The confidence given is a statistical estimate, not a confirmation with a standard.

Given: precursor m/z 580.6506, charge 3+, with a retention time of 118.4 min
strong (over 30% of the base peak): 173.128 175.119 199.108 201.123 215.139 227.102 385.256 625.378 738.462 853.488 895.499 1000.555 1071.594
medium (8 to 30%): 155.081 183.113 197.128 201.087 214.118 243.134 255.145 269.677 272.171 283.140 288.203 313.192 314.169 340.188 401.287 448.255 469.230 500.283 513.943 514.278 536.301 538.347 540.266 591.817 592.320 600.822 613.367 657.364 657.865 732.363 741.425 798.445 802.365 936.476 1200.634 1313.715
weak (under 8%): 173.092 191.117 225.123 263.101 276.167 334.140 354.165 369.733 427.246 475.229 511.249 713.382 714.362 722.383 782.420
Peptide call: VTPEIEAFDLSHILR
Confidence in the match: 0.99
Modifications: none | Molecular formula: C79H126N20O24 | Precursor mass error: +2.6 ppm | Cleavages seen: 12 of 14 | Precursor neutral mass: 1738.930 Da
Explained peaks: internal EA-CO (173.092), a2+ (173.128), y1+ (175.119), b2-H2O+ (183.113), internal TP (199.108), internal EA (201.087), b2+ (201.123), internal EI-CO (215.139), internal EI-H2O (225.123), internal PE (227.102), internal EI (243.134), internal FD (263.101), y4++ (269.677), y2+ (288.203), y5++ (313.192), internal IEA (314.169), internal AFD (334.140), internal PEI (340.188), y6++ (369.733), y3+ (401.287), y7++ (427.246), internal PEIE (469.230), y13+++ (513.943), y13+++ M+1 (514.278), y9++ (536.301), y4+ (538.347), internal PEIEA (540.266), y10-H2O++ (591.817), y10-H2O++ M+1 (592.320), y10++ (600.822), y5+ (625.378), y11++ (657.364), y11++ M+1 (657.865), y6+ (738.462), y7+ (853.488), y8+ (1000.555), y9+ (1071.594), y10+ (1200.634), y11+ (1313.715)

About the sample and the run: Organisms in this study: Alteromonas macleodii and Ruegeria pomeroyi DSS-3. Sample details: strain: DSS-3; material: cells; medium: glucose + acetate. Enzyme used for proteolysis: trypsin. The measurements were made on Orbitrap Fusion.